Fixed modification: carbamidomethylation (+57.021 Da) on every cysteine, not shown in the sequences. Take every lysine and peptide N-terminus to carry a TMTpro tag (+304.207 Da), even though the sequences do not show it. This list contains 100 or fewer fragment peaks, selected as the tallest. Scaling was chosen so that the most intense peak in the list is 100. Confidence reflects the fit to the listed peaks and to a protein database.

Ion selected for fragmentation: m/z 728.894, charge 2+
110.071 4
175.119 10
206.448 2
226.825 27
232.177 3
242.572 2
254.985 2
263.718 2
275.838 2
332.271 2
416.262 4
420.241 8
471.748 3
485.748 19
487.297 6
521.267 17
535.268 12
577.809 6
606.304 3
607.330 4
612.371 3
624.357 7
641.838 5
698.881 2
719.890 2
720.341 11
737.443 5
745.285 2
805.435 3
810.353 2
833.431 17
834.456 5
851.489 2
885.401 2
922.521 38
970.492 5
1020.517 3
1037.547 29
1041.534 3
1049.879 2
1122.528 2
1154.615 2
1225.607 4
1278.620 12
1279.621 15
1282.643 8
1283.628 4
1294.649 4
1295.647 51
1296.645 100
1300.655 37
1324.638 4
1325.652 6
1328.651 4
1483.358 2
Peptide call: DDANIHAIQR (confidence 99%)
Mods: only the fixed ones | Elemental formula: C55[13C]7H102N18[15N]2O20 | Calculated monoisotopic mass: 1455.7755 Da | Share of listed intensity explained: 43% | Observed mass: 1455.773 Da
Fragment assignments:
- 110.071: H immonium
- 175.119: y1
- 416.262: y3
- 420.241: b1
- 485.748: b6^2
- 487.297: y4
- 521.267: b7^2
- 535.268: b2
- 577.809: b8^2
- 606.304: b3
- 607.330: y5-17
- 624.357: y5
- 641.838: b9^2
- 719.890: precursor-18^2
- 720.341: b4
- 737.443: y6
- 805.435: a5
- 833.431: b5
- 834.456: y7-17
- 851.489: y7
- 922.521: y8
- 970.492: b6
- 1020.517: y9-17
- 1037.547: y9
- 1041.534: b7
- 1154.615: b8

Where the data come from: Peptides were produced with trypsin as the protease. Source instrument: Orbitrap Fusion Lumos.